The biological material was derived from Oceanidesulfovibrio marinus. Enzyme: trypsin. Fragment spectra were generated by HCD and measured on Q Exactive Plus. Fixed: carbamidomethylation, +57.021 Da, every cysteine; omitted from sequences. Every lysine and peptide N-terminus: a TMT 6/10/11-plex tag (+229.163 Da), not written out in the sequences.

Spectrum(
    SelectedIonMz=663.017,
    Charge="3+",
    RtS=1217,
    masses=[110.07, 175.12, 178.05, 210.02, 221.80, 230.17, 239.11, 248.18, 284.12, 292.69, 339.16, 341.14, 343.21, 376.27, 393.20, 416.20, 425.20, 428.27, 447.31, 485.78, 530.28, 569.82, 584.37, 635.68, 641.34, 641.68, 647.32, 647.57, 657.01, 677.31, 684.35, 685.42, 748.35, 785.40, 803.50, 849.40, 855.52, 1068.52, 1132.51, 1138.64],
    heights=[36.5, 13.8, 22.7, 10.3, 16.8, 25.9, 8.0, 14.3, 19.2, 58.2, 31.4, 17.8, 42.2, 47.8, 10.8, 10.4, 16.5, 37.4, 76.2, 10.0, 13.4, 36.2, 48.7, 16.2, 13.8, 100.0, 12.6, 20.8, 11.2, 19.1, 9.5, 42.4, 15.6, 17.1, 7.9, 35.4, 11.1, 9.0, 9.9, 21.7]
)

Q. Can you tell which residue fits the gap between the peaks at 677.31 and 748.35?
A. Spacing 71.04 -> alanine (A), residue mass 71.04.

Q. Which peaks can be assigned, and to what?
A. Imm-H 110.07, cleaved tag 230.17, TH internal 239.11, PAD internal 284.12, y3^2 292.69, PADG internal 341.14, y4^2 343.21, y1 376.27, y6^2 428.27, y2 447.31, y7^2 485.78, b4 530.28, y9^2 569.82, y3 584.37, precursor-CH4SO^3 641.68, precursor-H2O^3 657.01, b5 677.31, b6-CH4SO 684.35, y4 685.42, b6 748.35, b7-CH4SO 785.40, b7 849.40, y6 855.52, b10-CH4SO 1068.52, b10 1132.51, y9 1138.64

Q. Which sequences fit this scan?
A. DAGGM(ox)ATPADGLTHAK
Match probability: 0.99

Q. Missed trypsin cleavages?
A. None.

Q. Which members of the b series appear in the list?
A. b4, b5, b6, b7 and b10.

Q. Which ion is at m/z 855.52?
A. The annotation at m/z 855.52 is y6, which stands for the last 6 residues (GLTHAK), charge 1+.

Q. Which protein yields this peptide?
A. UPF0102 protein DQK91_00135 (DQK91_00135, A0A6P1ZPC3), residues 58 to 73.